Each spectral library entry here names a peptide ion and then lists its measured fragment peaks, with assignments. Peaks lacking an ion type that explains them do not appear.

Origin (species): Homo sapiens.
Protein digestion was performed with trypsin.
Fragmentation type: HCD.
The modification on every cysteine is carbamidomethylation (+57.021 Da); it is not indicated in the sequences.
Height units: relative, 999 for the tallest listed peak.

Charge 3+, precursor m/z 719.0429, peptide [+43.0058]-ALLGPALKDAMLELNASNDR
175.118: 627 <y1>
200.138: 261 <a2>
226.117: 309 <int GPA>
228.133: 999 <b2>
339.201: 153 <int LGPA>
341.217: 250 <b3>
398.237: 128 <b4>
491.218: 324 <y4>
562.254: 317 <y5>
659.266: 124 <y6-NH3>
676.296: 337 <y6>
789.379: 449 <y7>
918.418: 286 <y8>
922.526: 218 <b9>
1031.506: 139 <y9>
1124.602: 134 <b11>
1162.538: 169 <y10>
1331.571: 140 <y12-NH3>
1348.594: 143 <y12>
Confidence in the match: 99%

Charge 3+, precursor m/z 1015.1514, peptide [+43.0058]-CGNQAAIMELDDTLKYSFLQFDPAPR
120.080: 45 <immonium F>
133.042: 152 <immonium C(cam)>
136.075: 78 <immonium Y>
169.096: 34 <int PA>
175.118: 80 <y1>
176.048: 127 <a1>
201.122: 61 <int LD-CO>
204.042: 219 <b1>
229.116: 37 <int LD>
242.148: 38 <int LQ>
243.107: 35 <int NQ>
255.143: 70 <y2-NH3>
256.164: 36 <int AAI>
261.089: 44 <int ME>
272.170: 65 <y2>
374.172: 42 <int IME>
375.106: 44 <b3>
440.258: 999 <y4>
486.138: 72 <b4-NH3>
503.163: 124 <b4>
555.285: 47 <y5>
557.174: 53 <b5-NH3>
574.199: 121 <b5>
628.210: 38 <b6-NH3>
645.237: 60 <b6>
702.350: 39 <y6>
758.319: 36 <b7>
830.408: 35 <y7>
943.492: 40 <y8>
1090.561: 51 <y9>
1177.595: 70 <y10>
1178.600: 77 <y10 M+1>
1340.652: 145 <y11>
1341.656: 149 <y11 M+1>
Confidence in the match: 99%

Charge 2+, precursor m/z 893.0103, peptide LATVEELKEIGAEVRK
129.102: 355 <y1-H2O>
147.113: 91 <y1>
157.133: 108 <a2>
173.128: 136 <int TV-CO>
185.128: 258 <b2>
201.124: 125 <int TV>
268.165: 315 <b3-H2O>
286.175: 437 <b3>
303.213: 103 <y2>
358.163: 105 <int VEE>
367.233: 232 <b4-H2O>
372.176: 90 <int EEL>
402.281: 476 <y3>
459.210: 85 <int TVEE>
496.280: 122 <b5-H2O>
514.287: 90 <b5>
602.363: 112 <y5>
625.317: 259 <b6-H2O>
643.331: 228 <b6>
659.382: 771 <y6>
700.890: 166 <y12^2>
738.403: 112 <b7-H2O>
750.425: 171 <y13^2>
756.407: 107 <b7>
772.466: 493 <y7>
800.946: 378 <y14^2>
819.957: 194 <b15^2>
836.468: 202 <y15^2>
884.007: 286 <parent-H2O^2>
884.505: 473 <b8>
901.509: 999 <y8>
995.538: 96 <b9-H2O>
1013.549: 280 <b9>
1029.603: 689 <y9>
1126.635: 152 <b10>
1142.688: 471 <y10>
1271.729: 325 <y11>
1383.745: 86 <b13>
1400.778: 411 <y12>
1499.839: 84 <y13>
Confidence in the match: 99%

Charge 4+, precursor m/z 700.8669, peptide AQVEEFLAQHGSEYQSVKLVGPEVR
110.072: 45 <immonium H>
120.081: 130 <immonium F>
136.076: 84 <immonium Y>
155.082: 43 <int GP>
172.108: 45 <a2>
175.120: 129 <y1>
183.077: 475 <b2-NH3>
200.104: 999 <b2>
201.124: 113 <int VE-CO>
229.119: 148 <int VE>
259.093: 104 <int EE>
274.188: 318 <y2>
299.173: 133 <b3>
358.162: 113 <int VEE>
388.152: 45 <int EEF-H2O>
406.163: 88 <int EEF>
449.282: 91 <y8^2>
500.285: 112 <y4>
505.232: 55 <int VEEF>
557.307: 488 <y5>
595.651: 70 <y16^3>
656.375: 385 <y6>
662.017: 106 <y18^3>
687.891: 46 <y12^2>
688.398: 51 <y12^2 M+1>
748.733: 143 <y20^3>
749.069: 228 <y20^3 M+1>
752.439: 48 <y7-NH3>
769.459: 456 <y7>
791.749: 164 <y21^3>
795.930: 42 <y14^2>
824.442: 307 <y15^2>
834.762: 317 <y22^3>
867.785: 553 <y23^3>
892.971: 381 <y16^2>
897.555: 311 <y8>
947.994: 52 <y17-H2O^2>
948.492: 157 <y17-NH3^2>
956.999: 92 <y17^2>
992.520: 262 <y18^2>
996.627: 62 <y9>
1049.065: 90 <y19^2>
1083.663: 94 <y10>
Confidence in the match: 99%

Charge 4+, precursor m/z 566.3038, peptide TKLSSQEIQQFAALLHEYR
120.081: 270 <immonium F>
175.119: 160 <y1>
216.098: 114 <int SQ>
219.113: 128 <int FA>
230.150: 270 <b2>
242.150: 113 <int IQ>
257.125: 154 <int QQ>
290.151: 123 <int FAA>
302.646: 214 <y4^2>
325.224: 103 <b3-H2O>
338.183: 482 <y2>
343.236: 112 <b3>
359.189: 128 <y5^2>
387.704: 107 <b7^2>
415.731: 114 <y6^2>
430.266: 137 <b4>
451.250: 313 <y7^2>
467.226: 256 <y3>
486.767: 387 <y8^2>
560.302: 452 <y9^2>
604.285: 914 <y4>
615.326: 336 <y10-H2O^2>
615.822: 742 <y10-NH3^2>
624.330: 198 <y10^2>
624.835: 207 <y10^2 M+1>
628.335: 87 <b6-NH3>
645.359: 207 <b6>
679.358: 462 <y11-H2O^2>
679.852: 985 <y11-NH3^2>
688.363: 142 <y11^2>
688.861: 191 <y11^2 M+1>
717.369: 763 <y5>
756.394: 150 <b7-H2O>
774.401: 999 <b7>
830.453: 429 <y6>
869.477: 84 <b8-H2O>
887.488: 243 <b8>
901.490: 521 <y7>
972.529: 443 <y8>
1119.598: 316 <y9>
Confidence in the match: 99%